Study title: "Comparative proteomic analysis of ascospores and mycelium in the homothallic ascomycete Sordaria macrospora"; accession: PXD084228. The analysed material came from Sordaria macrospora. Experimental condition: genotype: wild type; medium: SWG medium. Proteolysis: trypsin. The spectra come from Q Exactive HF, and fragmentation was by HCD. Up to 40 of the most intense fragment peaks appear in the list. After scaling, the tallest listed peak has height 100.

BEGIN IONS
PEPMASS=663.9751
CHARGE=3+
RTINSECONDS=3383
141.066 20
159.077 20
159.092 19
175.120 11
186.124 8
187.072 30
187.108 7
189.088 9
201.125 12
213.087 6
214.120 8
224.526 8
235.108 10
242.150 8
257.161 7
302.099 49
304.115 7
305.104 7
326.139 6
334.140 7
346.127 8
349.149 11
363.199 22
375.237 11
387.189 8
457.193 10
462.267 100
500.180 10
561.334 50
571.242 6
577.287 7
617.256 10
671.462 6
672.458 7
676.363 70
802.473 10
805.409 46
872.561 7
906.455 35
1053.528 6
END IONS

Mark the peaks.
159.077 → a2
186.124 → int. NV-CO
187.072 → b2
187.108 → int. VS
189.088 → int. TS
201.125 → int. VT
214.120 → int. NV
235.108 → int. FS
257.161 → y2-NH3
304.115 → int. TSD
334.140 → b3
346.127 → int. TED
349.149 → int. FSN
375.237 → y3
462.267 → y4
561.334 → y5
617.256 → b6-NH3
676.363 → y6
805.409 → y7
906.455 → y8
1053.528 → y9

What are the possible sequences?
- GEFSNVTSDFTEDVSTRV [0.99]

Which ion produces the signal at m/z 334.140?
Peak m/z 334.140 -> b3: the first 3 residues (GEF), charge 1+.

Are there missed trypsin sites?
The sequence shows 1: after R17.

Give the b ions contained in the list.
b2 and b3.

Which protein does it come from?
Proteasome subunit beta (SMACR_02780, A0A8S8ZVE2), residues 274 to 291.